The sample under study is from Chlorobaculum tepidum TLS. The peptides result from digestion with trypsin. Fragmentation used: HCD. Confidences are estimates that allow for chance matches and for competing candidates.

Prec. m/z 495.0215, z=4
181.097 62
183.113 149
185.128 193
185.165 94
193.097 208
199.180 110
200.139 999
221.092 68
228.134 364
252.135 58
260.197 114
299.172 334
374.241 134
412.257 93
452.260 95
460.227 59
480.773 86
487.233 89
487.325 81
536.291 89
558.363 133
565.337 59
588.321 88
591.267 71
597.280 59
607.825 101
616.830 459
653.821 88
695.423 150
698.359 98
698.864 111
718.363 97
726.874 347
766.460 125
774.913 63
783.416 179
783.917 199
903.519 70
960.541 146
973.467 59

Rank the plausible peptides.
- NIAILGYGSQGHAHALNLK (0.99)

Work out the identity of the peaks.
mz,ion
200.139,a2
616.830,y12 2+
228.134,b2
726.874,y14 2+
299.172,b3
193.097,int. GY-CO
783.917,y15 2+ isotope
185.128,int. IA
783.416,y15 2+
695.423,y6
960.541,y9
374.241,y3
558.363,y5
766.460,y7
260.197,y2
698.864,y13 2+ isotope
607.825,y12-H2O 2+
698.359,y13 2+
718.363,y14-NH3 2+
452.260,y8 2+
412.257,b4
536.291,y10-NH3 2+
588.321,y11 2+
480.773,y9 2+
487.325,y4
903.519,y8
221.092,int. GY
565.337,b6-NH3

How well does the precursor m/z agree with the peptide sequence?
The calculated m/z equals 495.0221; accordingly, the error equals -1.2 ppm.

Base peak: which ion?
Peak m/z 200.139 -> a2: the first 2 residues (NI), charge 1+, minus CO.

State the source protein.
Ketol-acid reductoisomerase (NADP(+)) (ilvC, Q8KER7), residues 18 to 36.

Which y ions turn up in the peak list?
y2, y3, y4, y5, y6, y7, y8, y9, y11, y12, y13, y14 and y15.